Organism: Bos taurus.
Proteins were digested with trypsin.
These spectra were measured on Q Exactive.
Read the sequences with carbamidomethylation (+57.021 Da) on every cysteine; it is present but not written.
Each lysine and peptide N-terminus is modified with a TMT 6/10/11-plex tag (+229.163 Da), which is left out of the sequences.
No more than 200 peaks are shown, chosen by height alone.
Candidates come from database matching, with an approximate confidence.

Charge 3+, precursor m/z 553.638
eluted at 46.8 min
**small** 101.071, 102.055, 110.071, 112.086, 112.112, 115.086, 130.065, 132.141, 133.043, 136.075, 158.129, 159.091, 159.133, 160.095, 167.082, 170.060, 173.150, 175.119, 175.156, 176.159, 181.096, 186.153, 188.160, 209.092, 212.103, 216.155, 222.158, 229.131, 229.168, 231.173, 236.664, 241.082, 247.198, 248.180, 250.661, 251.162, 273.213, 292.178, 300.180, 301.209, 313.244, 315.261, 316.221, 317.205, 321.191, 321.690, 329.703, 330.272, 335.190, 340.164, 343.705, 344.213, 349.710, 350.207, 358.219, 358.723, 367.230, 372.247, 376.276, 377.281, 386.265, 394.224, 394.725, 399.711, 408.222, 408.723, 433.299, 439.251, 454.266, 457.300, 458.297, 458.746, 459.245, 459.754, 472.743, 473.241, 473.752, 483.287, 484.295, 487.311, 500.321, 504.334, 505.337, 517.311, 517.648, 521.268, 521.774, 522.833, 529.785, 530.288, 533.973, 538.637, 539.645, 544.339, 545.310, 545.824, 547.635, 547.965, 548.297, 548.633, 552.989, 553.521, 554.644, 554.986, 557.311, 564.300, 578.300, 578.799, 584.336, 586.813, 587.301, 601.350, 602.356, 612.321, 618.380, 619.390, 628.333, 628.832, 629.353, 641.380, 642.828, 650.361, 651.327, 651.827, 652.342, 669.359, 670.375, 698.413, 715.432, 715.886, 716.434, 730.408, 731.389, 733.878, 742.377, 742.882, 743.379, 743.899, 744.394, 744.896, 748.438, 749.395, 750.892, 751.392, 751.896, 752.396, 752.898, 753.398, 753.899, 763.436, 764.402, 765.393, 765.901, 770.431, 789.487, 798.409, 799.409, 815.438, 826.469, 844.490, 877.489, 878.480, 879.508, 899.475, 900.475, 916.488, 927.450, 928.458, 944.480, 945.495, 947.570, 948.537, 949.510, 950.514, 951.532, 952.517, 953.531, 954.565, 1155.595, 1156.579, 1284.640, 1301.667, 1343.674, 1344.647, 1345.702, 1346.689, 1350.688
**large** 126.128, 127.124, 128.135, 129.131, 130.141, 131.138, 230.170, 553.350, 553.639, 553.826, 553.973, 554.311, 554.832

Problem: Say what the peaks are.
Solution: 376.28 -> y1+ +K | 504.33 -> y2+ +Q | 618.38 -> y3+ +N | 715.43 -> y4+ +P | 358.22 -> y4++ | 344.21 -> b1+ +N | 250.66 -> b2++ +R | 343.71 -> b3++ +W | 815.44 -> b4+ +E | 408.22 -> b4++ | 944.48 -> b5+ +E | 472.74 -> b5++ | 521.27 -> b6++ +P | 487.31 -> y2-NH3+ | 601.35 -> y3-NH3+ | 349.71 -> y4-NH3++ | 826.47 -> y5-H2O+ | 483.29 -> b2-NH3+ | 335.19 -> b3-NH3++ | 798.41 -> b4-NH3+ | 399.71 -> b4-NH3++ | 927.45 -> b5-NH3+ | 316.22 -> a1+ | 916.49 -> a5+ | 547.64 -> precursor-H2O+++ | 547.97 -> precursor-NH3+++ | 553.64 -> precursor+++ | 340.16 -> internal-PNQ | 101.07 -> Imm-Q | 102.06 -> Imm-E | 112.09 -> Imm-R-NH3 | 159.09 -> Imm-W | 230.17 -> cleaved tag | 126.13 -> reporter | 127.12 -> reporter | 128.14 -> reporter | 129.13 -> reporter | 130.14 -> reporter | 131.14 -> reporter | 132.14 -> reporter iso1 | 160.10 -> Imm-W iso1 | 231.17 -> cleaved tag iso1 | 251.16 -> b2++ iso1 | 358.72 -> y4++ iso1 | 377.28 -> y1+ iso1 | 408.72 -> b4++ iso1 | 473.24 -> b5++ iso1 | 484.30 -> b2-NH3+ iso1 | 505.34 -> y2+ iso1 | 521.77 -> b6++ iso1 | 548.30 -> precursor-NH3+++ iso1 | 548.63 -> precursor-NH3+++ iso2 | 553.97 -> precursor+++ iso1 | 554.31 -> precursor+++ iso2 | 554.64 -> precursor+++ iso3 | 602.36 -> y3-NH3+ iso1 | 716.43 -> y4+ iso1 | 799.41 -> b4-NH3+ iso1 | 928.46 -> b5-NH3+ iso1

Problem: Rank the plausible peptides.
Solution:
1) NRWEEPNQK, 99%

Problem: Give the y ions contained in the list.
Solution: y1, y2, y3 and y4.

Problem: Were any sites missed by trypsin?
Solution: The missed-cleavage count is 1, with no cut after R2.

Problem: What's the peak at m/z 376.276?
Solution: m/z 376.276 is labelled y1+, which refers to the last residue (K), charge 1+.

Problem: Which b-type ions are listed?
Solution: b1, b2, b3, b4, b5 and b6.